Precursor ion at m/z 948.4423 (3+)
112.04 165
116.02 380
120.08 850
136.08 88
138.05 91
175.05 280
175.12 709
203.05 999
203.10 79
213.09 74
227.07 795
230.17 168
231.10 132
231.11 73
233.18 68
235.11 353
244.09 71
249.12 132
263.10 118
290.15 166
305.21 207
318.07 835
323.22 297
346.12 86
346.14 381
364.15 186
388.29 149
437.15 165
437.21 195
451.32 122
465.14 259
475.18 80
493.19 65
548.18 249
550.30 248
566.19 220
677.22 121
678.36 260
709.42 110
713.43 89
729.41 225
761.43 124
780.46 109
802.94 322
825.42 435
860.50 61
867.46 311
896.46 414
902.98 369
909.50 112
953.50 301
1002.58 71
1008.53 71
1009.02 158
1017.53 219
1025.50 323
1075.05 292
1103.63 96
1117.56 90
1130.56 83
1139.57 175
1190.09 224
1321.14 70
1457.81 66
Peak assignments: 120.08 imm F, 175.05 a1, 175.12 y1, 203.05 b1, 203.10 internal-TE-28, 213.09 internal-TE-18, 231.10 internal-TE, 231.11 internal-FT-18, 235.11 internal-DF-28, 244.09 internal-DQ, 249.12 internal-FT, 263.10 internal-DF, 290.15 y2, 305.21 cleaved tag, 318.07 b2, 346.12 internal-TED, 346.14 internal-DFT-18, 364.15 internal-DFT, 437.15 a3, 437.21 y3, 465.14 b3, 493.19 internal-DFTE, 548.18 b4-18, 550.30 y4, 566.19 b4, 677.22 b5-18, 678.36 y5, 709.42 internal-EFK[+304.2071], 729.41 y9(2+), 780.46 internal-AEFK[+304.2071], 802.94 y10(2+), 825.42 y6, 867.46 y11(2+), 896.46 y7, 902.98 y12(2+), 953.50 y13(2+), 1008.53 y14-18(2+), 1009.02 y14-17(2+), 1017.53 y14(2+), 1025.50 y8, 1075.05 y15(2+), 1130.56 y16-18(2+), 1139.57 y16(2+), 1190.09 y17(2+), 1321.14 y19(2+), 1457.81 y9
Potential peptides: {"[+42.0106]-C[+57.0215]DFTEDQTAEFK[+304.2071]EAFQLFDR": 0.99}
PTMs: acetylation on the N-terminus, carbamidomethylation on C1 and a TMTpro tag on K12 | Intensity explained: 79% | Cleavages seen: 19 of 19 | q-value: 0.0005 | Source protein: Myosin light polypeptide 6 (MYL6, P60660) | Position in protein: 2-21 | Organism: Homo sapiens | Precursor neutral mass: 2842.305 Da | Residues whose order the peaks leave open: none

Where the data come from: The sample originates from Homo sapiens. Protein cleavage by trypsin. The mass spectrometer used was Orbitrap Exploris 480, with HCD as the fragmentation method.